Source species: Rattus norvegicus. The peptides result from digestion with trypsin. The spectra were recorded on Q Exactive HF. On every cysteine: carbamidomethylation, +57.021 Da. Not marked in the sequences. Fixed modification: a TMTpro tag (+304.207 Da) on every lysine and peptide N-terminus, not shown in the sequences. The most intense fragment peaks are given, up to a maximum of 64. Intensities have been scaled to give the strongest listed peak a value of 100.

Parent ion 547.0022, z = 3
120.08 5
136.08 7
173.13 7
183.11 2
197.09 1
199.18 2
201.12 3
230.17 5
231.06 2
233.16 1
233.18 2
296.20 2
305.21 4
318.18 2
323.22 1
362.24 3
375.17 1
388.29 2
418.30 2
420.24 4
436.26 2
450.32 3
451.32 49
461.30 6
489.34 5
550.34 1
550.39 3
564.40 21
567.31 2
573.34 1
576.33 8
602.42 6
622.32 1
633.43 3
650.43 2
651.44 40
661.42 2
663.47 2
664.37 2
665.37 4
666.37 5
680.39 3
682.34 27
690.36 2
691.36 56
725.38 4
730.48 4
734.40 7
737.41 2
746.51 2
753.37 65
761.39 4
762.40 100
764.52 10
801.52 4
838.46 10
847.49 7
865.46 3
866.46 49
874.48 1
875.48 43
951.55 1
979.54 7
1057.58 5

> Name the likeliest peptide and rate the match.
GVDDALLSLK
Chance of being right: 0.99

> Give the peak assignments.
* 173.13 = internal-LS-CO
* 183.11 = internal-LS-H2O
* 201.12 = internal-LS
* 231.06 = internal-DD
* 305.21 = whole tag
* 362.24 = b1
* 451.32 = y1
* 461.30 = b2
* 564.40 = y2
* 576.33 = b3
* 633.43 = y3-H2O
* 651.44 = y3
* 691.36 = b4
* 734.40 = a5
* 746.51 = y4-H2O
* 762.40 = b5
* 764.52 = y4
* 847.49 = a6
* 875.48 = b6
* 1057.58 = b8-H2O

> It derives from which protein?
Glutamate receptor ionotropic, NMDA 2B (Grin2b, Q00960), residues 713 to 722.

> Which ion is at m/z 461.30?
The peak at m/z 461.30 is the ion b2, which here means the first 2 residues (GV), charge 1+.

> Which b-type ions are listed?
b1, b2, b3, b4, b5 and b6.

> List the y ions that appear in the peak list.
y1, y2, y3 and y4.